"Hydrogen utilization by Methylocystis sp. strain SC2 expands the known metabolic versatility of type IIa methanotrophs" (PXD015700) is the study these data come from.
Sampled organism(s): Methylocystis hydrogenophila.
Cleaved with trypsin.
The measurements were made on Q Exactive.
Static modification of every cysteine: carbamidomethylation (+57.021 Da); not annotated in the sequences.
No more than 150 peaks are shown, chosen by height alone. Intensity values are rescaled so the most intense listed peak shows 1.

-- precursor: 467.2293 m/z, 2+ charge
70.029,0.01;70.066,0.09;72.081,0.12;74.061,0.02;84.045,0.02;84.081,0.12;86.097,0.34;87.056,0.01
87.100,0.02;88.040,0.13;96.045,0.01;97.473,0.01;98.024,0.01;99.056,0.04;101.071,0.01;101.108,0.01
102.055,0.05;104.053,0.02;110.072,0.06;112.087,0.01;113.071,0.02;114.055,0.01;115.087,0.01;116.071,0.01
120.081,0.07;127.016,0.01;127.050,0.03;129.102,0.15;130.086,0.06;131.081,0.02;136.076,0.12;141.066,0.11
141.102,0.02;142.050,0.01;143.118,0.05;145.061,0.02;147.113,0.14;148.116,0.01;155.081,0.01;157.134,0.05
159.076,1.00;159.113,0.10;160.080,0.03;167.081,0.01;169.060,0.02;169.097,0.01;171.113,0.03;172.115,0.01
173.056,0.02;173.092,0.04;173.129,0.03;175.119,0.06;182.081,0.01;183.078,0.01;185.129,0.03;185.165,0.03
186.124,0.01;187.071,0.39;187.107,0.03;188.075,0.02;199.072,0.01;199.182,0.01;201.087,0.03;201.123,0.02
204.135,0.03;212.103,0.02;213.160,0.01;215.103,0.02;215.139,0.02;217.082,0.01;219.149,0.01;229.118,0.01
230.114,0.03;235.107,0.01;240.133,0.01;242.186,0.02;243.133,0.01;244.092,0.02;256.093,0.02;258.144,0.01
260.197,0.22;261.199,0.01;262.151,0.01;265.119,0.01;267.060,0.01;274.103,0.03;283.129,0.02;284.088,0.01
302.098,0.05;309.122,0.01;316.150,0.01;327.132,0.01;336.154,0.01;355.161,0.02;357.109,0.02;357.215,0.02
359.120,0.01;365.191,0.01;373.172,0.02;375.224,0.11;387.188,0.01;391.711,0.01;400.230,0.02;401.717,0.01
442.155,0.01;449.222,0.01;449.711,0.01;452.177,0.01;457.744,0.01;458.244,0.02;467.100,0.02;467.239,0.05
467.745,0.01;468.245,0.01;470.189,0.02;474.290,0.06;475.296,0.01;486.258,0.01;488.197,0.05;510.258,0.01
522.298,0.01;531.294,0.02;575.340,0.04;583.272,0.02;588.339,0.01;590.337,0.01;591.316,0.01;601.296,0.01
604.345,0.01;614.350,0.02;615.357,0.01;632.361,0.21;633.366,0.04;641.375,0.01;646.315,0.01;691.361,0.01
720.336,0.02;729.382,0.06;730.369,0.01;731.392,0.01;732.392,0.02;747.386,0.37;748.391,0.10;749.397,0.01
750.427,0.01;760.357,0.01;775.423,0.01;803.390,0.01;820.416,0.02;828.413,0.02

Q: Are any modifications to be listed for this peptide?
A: No, there is none to report.

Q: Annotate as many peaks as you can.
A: y1 (147.113), y2 (260.197), y3 (375.224), y4 (474.290), y5 (575.340), y6 (632.361), y7 (747.386), b2 (187.071), b3 (302.098), b4 (359.120), y1-18 (129.102), y1-17 (130.086), y2-18 (242.186), y3-18 (357.215), y6-18 (614.350), y7-18 (729.382), y7-17 (730.369), y7-18^2 (365.191), b2-18 (169.060), b3-18 (284.088), b5-18 (442.155), a1 (88.040), a2 (159.076), a3 (274.103), internal DG-28 (145.061), internal DG (173.056), internal TV-28 (173.129), internal VD-28 (187.107), internal TV (201.123), internal VD (215.103), internal DL (229.118), internal GTV-18 (240.133), internal ADG (244.092), internal GTV (258.144), internal TVD (316.150), internal DGTV (373.172), imm(V) (72.081), imm(T) (74.061), imm(K-17) (84.081), imm(L/I) (86.097), imm(K) (101.108), imm(L/I) 13C (87.100), y1 13C (148.116), a2 13C (160.080), b2 13C (188.075), y2 13C (261.199), y4 13C (475.296), y6-18 13C (615.357), y6 13C (633.366), y7 13C (748.391), y7 13C2 (749.397)

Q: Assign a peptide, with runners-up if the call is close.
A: DADGTVDLK (99%)

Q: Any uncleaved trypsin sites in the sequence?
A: No site was missed.

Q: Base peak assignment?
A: The m/z 159.076 peak is a2, meaning the first 2 residues (DA), charge 1+, minus CO.

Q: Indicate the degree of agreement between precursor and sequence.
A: By calculation the m/z is 467.2298, which means an error of -1.1 ppm.

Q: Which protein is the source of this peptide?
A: EF-hand domain-containing protein (EHO51_09025, A0A3G8M6W6, Methylocystis rosea), residues 61 to 69.